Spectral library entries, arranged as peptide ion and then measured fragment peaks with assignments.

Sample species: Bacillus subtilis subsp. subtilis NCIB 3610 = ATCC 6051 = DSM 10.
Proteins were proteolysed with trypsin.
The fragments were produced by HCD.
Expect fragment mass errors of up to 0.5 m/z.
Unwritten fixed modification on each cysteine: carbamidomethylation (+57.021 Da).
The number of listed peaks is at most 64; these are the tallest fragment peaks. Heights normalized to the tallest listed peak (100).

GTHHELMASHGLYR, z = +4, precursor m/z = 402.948
201.1	20	?
203.1	14	?
217.2	19	?
219.2	33	?
225.2	18	?
228.1	14	?
229.2	35	?
230.1	22	?
231.1	14	?
233.1	35	?
245.2	15	?
246.2	32	?
247.2	14	?
258.1	17	?
270.2	27	?
273.1	60	?
275.2	18	?
281.8	15	b5^2
288.2	32	?
290.1	26	?
296.1	18	b3
302.2	13	?
315.2	19	?
321.1	14	?
323.2	53	y5^2
324.2	62	?
338.3	27	y2
339.3	16	?
349.7	18	?
352.5	14	?
357.3	14	?
358.4	23	?
359.2	66	?
360.3	20	?
367.0	34	y6^2
368.1	23	?
372.2	14	?
375.2	15	?
385.1	58	?
386.2	100	?
387.1	14	?
394.3	25	?
405.1	14	?
433.2	19	?
438.9	16	?
451.2	14	y3
467.6	23	?
468.5	17	?
474.2	21	?
475.3	15	?
484.4	21	?
508.2	82	y4
509.2	27	y4 13C
546.2	14	?
560.1	42	?
602.2	18	?
603.3	41	?
635.3	19	?
645.2	18	y5
659.3	27	?
660.2	35	?
692.2	51	?
732.3	14	y6
803.3	18	?
Confidence in the match: 99%

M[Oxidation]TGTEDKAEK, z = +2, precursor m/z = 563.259
221.0	13	a2
231.1	5	b2-H2O
240.2	3	?
249.0	29	b2
258.1	9	y2-H2O
276.1	16	y2
288.1	5	b3-H2O
347.2	13	y3
371.1	3	?
385.1	4	?
386.0	5	?
387.0	20	?
389.0	6	b4-H2O
399.1	4	?
405.4	4	?
407.2	4	b4
410.7	3	?
416.1	4	?
417.1	5	?
439.3	9	y8^2
444.0	10	?
457.2	4	y4-H2O
459.6	3	?
472.0	7	?
475.2	18	y4
476.2	5	y4 13C
480.9	18	?
482.8	3	?
486.2	7	?
489.6	5	?
490.6	8	?
491.8	5	?
494.7	7	?
499.6	8	?
500.9	8	?
504.9	3	?
508.7	19	?
509.6	6	?
513.7	15	?
517.9	8	?
519.2	5	?
522.2	9	?
522.9	19	?
531.3	70	?
536.3	4	b5
536.9	4	?
545.2	32	?
546.1	6	?
554.4	100	p-H2O^2
555.3	4	?
590.2	9	y5
602.3	5	?
651.1	4	b6
719.2	12	y6
731.2	3	?
820.2	14	y7
859.4	4	y8-H2O
877.4	43	y8
878.4	12	y8 13C
915.3	3	?
960.4	4	y9-H2O
978.5	11	y9
979.5	7	?
988.4	6	?
Confidence in the match: 99%

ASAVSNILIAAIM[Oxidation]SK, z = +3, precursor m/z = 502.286
201.1	16	?
212.1	21	b3-H2O
213.1	15	?
215.1	14	?
228.1	22	?
233.2	17	?
234.2	19	y2
239.1	17	?
256.0	19	?
258.0	19	?
261.2	16	?
274.1	15	?
283.2	15	?
288.1	16	?
299.9	14	?
301.1	16	a4
315.1	19	?
317.2	18	?
329.2	17	b4
356.2	14	?
365.0	17	?
369.2	15	?
371.1	22	?
372.1	14	?
375.4	15	y7^2
379.2	15	?
381.2	23	y3
385.1	16	?
387.2	20	?
389.3	19	?
403.2	28	?
414.1	18	?
431.2	17	?
445.2	19	?
456.2	15	?
457.2	17	?
458.1	18	?
467.1	19	?
474.0	38	?
483.2	26	?
484.2	63	?
485.3	40	?
493.6	21	?
494.3	25	y4
512.0	15	?
527.4	16	?
530.1	19	b6
565.3	59	y5
566.2	14	y5 13C
572.2	37	?
588.9	20	y11^2
625.4	20	?
626.3	16	?
636.3	100	y6
637.4	31	y6 13C
643.2	51	b7
644.3	16	b7 13C
646.0	18	?
685.4	39	?
689.4	48	?
749.3	65	y7
750.3	18	y7 13C
805.3	15	?
862.3	23	?
Confidence in the match: 99%

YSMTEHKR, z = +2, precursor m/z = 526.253
204.2	6	?
205.0	4	?
219.1	4	?
220.8	4	?
223.1	56	a2
224.1	5	?
231.1	3	?
233.1	10	b2-H2O
248.2	5	?
249.2	7	?
250.3	6	?
251.2	43	b2
252.2	5	?
266.1	5	?
302.0	3	?
303.2	19	y2
311.3	3	?
326.9	5	?
332.1	3	?
335.9	16	y5^2
344.2	4	?
364.1	11	b3-H2O
368.2	3	?
392.2	9	y6-H2O^2
401.4	67	y6^2
423.1	4	y3-NH3
424.8	3	?
427.3	6	?
431.3	7	?
435.8	16	y7-H2O^2
440.2	41	y3
441.2	7	y3 13C
444.9	100	y7^2
449.8	7	?
457.9	4	?
465.1	4	b4-H2O
483.1	3	b4
496.1	4	?
504.3	3	?
508.3	17	?
509.1	10	?
517.5	74	p-H2O^2
569.2	33	y4
570.2	6	y4 13C
603.2	5	?
621.3	4	?
627.2	4	?
652.2	4	?
653.2	4	?
670.3	83	y5
671.3	18	y5 13C
714.3	4	?
720.4	4	?
721.4	4	?
749.3	3	b6
783.2	5	y6-H2O
784.2	4	?
801.3	71	y6
802.4	20	y6 13C
870.3	5	y7-H2O
871.4	7	y7-NH3
877.2	8	?
888.3	55	y7
889.4	16	y7 13C
Confidence in the match: 99%